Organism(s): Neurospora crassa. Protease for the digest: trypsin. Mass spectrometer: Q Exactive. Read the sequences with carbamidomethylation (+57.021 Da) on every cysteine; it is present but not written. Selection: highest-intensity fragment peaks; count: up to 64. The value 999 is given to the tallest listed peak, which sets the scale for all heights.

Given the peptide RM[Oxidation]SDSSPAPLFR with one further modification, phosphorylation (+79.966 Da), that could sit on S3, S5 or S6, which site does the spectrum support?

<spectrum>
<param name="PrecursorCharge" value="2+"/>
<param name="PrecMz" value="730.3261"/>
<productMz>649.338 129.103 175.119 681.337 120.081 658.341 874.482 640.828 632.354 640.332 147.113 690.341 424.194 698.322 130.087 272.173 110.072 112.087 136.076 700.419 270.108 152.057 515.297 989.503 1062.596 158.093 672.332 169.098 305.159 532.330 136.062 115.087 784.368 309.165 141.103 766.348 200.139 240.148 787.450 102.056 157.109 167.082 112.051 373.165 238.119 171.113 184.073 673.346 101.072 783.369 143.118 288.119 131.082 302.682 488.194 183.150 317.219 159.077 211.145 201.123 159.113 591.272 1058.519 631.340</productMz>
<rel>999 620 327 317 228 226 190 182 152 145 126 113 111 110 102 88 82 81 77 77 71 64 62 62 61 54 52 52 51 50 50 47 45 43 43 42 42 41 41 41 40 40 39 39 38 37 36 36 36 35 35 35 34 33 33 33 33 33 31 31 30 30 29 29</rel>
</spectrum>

The modification is assigned to S3: RM[Oxidation]S[Phospho]DSSPAPLFR. Evidence: y8 at 874.482 and y9 at 989.503. Fits S3. Does not fit S5. Evidence: y7 at 787.450, y8 at 874.482 and y9 at 989.503. Fits S3. Does not fit S6.

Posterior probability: 99%
Fragment assignments: 175.119: y1, 681.337: precursor-H3PO4++, 120.081: Imm-F, 874.482: y8, 112.087: Imm-R-NH3, 700.419: y6, 515.297: y4-NH3, 989.503: y9, 158.093: y1-NH3, 305.159: y2-NH3, 532.330: y4, 240.148: b2-CH4SO, 787.450: y7, 157.109: y1-H2O, 373.165: b3-H3PO4, 488.194: b4-H3PO4, 1058.519: y10-H3PO4